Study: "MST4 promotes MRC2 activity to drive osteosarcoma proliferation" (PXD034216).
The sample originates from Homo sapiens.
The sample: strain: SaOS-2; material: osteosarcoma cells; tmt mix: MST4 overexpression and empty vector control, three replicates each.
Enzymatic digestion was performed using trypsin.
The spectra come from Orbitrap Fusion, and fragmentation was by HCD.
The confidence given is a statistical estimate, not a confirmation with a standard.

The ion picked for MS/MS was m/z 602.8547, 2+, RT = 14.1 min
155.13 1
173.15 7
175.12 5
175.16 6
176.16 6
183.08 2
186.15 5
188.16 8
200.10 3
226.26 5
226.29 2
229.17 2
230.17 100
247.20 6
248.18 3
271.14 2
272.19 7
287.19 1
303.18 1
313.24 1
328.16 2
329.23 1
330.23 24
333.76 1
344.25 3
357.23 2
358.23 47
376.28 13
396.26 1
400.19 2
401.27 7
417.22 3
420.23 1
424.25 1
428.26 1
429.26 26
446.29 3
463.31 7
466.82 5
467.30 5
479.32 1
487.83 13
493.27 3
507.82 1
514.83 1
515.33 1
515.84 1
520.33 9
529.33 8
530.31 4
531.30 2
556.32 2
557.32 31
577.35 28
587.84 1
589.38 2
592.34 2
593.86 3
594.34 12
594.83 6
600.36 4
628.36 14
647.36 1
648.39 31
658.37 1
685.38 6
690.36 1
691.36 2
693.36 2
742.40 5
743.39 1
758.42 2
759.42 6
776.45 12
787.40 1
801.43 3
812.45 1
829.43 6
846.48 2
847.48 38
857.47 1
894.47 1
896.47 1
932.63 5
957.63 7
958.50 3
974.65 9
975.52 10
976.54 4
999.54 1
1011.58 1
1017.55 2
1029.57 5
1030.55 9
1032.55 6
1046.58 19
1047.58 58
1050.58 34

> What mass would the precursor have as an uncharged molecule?
Neutral mass = 2 × (m/z − 1.00728) = 1203.695 Da.

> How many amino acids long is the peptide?
8 amino acid residues.

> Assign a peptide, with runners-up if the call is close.
1. [+229.1629]-QAQAGGSK[+229.1629] - 99%

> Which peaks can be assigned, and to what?
230.17 → tag ion
358.23 → b1
847.48 → y7
557.32 → b3
648.39 → y5
577.35 → y4
429.26 → b2
330.23 → a1
628.36 → b4
376.28 → y1
594.34 → precursor-NH3++
776.45 → y6
520.33 → y3
529.33 → a3
401.27 → a2
463.31 → y2
685.38 → b5
829.43 → b7
759.42 → y6-NH3
742.40 → b6
600.36 → a4
593.86 → precursor-H2O++
200.10 → int AQ
328.16 → int AQAG
271.14 → int AQA

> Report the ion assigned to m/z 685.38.
The ion b5 accounts for m/z 685.38: the first 5 residues (QAQAG), charge 1+.

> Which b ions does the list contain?
b1, b2, b3, b4, b5, b6 and b7.

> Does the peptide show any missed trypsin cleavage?
Missed sites: 0.